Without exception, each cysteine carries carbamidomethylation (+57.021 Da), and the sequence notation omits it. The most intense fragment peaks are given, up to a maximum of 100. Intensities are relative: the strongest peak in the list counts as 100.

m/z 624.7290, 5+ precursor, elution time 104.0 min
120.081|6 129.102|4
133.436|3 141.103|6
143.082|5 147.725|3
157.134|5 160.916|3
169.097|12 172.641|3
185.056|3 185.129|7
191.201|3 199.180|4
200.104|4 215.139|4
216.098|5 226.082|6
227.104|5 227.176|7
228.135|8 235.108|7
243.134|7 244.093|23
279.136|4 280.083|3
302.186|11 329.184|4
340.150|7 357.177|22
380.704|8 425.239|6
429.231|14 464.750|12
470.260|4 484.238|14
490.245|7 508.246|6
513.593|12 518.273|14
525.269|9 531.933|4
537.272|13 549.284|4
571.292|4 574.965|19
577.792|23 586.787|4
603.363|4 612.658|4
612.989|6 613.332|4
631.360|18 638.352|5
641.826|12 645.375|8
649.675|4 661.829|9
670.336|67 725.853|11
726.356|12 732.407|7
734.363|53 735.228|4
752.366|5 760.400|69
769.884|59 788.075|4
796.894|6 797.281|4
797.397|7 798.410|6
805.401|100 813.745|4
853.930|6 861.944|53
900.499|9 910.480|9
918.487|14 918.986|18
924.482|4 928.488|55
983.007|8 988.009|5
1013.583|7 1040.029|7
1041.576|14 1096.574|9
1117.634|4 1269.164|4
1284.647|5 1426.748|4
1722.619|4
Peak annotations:
120.081  Imm-F
141.103  internal PA-CO
143.082  internal AA
157.134  internal AL-CO
169.097  internal PA
185.129  internal AL
199.180  internal LL-CO
200.104  internal AQ
215.139  internal LE-CO
216.098  internal NE-CO
226.082  internal NE-H2O
227.104  internal EP
227.176  internal LL
228.135  internal LN
235.108  a2
243.134  internal LE
244.093  internal NE
279.136  y2
357.177  internal LNE
380.704  b6(2+)
429.231  b7(2+)
464.750  b8(2+)
470.260  internal LNEL
513.593  y15(3+)
518.273  b4
525.269  internal PALNE
537.272  y16(3+)
549.284  y10(2+)
574.965  y17(3+)
577.792  y11(2+)
603.363  a5
612.658  y18(3+)
612.989  y18(3+) M+1
631.360  b5
638.352  internal PALNEL
641.826  y12(2+)
661.829  y13-NH3(2+)
670.336  y13(2+)
725.853  y14-NH3(2+)
726.356  y14-NH3(2+) M+1
732.407  a6
734.363  y14(2+)
760.400  b6
769.884  y15(2+)
796.894  y16-NH3(2+)
797.397  y16-NH3(2+) M+1
805.401  y16(2+)
861.944  y17(2+)
900.499  a8
910.480  b8-H2O
918.487  y18(2+)
918.986  y18(2+) M+1
928.488  b8
983.007  y19(2+)
1013.583  a9
1040.029  y20(2+)
1041.576  b9
1096.574  y21(2+)
1284.647  b11
Assignment: DFRVLEPALNELLAAQGQGSGRGPHARPY
How sure: 99%
Modifications: none
Elemental formula: C137H215N43O41
Monoisotopic mass: 3118.6061 Da
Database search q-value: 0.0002
Precursor neutral mass: 3118.609 Da
Order taken from the database: D1-V4, S20-R27, P28-Y29

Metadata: Sample from Trichoplusia ni. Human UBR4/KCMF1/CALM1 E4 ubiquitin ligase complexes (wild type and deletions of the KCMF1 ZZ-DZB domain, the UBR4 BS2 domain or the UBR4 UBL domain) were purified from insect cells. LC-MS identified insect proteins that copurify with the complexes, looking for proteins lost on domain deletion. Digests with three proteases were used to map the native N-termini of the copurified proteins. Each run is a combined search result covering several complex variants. Experimental condition: strain: High Five cells; material: purified recombinant human UBR4/KCMF1/CALM1 complex with copurified insect proteins; extract: HisTrap affinity and size-exclusion purification. The protease here was Asp-N. Run on Orbitrap Exploris 480, fragmented with HCD.